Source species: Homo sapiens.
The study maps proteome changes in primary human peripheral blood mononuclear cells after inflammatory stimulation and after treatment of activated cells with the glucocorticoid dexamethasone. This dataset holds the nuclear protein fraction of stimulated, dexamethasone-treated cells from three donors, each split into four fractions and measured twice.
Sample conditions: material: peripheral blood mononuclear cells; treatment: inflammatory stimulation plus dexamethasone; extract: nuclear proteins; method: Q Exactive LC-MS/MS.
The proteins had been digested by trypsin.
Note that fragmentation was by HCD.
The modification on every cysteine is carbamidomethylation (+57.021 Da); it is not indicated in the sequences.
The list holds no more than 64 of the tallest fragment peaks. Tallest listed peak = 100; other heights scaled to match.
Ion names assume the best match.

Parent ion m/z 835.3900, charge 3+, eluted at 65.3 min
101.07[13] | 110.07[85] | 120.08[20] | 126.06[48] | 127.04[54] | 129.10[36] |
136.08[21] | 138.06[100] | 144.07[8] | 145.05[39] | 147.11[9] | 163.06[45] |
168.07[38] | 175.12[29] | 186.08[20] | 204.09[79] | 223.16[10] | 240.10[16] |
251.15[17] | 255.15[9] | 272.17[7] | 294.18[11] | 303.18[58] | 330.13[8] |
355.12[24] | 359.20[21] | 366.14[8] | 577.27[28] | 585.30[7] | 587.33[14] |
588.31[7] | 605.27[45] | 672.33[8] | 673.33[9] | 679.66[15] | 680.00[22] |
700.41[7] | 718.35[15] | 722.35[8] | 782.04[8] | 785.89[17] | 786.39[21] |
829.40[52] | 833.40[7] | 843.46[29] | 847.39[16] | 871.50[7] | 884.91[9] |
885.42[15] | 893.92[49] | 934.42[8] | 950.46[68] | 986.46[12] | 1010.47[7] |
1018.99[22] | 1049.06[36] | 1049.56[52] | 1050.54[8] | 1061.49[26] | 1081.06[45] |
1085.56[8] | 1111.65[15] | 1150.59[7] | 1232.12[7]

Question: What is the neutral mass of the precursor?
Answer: With 1.00728 as the proton mass, (m/z − 1.00728) × 3 = 2503.148 Da.

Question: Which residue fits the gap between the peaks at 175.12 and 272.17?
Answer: A difference of 97.05 is observed; it matches proline (P), residue mass 97.05.

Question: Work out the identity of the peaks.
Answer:
y1: 175.12
y2: 272.17
y3: 359.20
y5: 585.30
y6: 672.33
y9: 1061.49
y11^2: 673.33
y13^2: 785.89
y14^2: 829.40
y15^2: 893.92
y16^2: 950.46
y17^2: 1018.99
b2: 240.10
b3: 355.12
b5: 605.27
b6: 718.35
b7: 847.39
b8: 934.42
b12^2: 722.35
y2-NH3: 255.15
y15-H2O^2: 884.91
y15-NH3^2: 885.42
y17-NH3^2: 1010.47
a5: 577.27
imm Q: 101.07
imm H: 110.07
imm Y: 136.08
y13^2 isotope: 786.39

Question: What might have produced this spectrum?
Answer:
- (pyro)-QQDLHLESPQRQPEYSPESPR | very likely, 90%

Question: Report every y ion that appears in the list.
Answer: y1, y2, y3, y5, y6, y9, y11, y13, y14, y15, y16 and y17.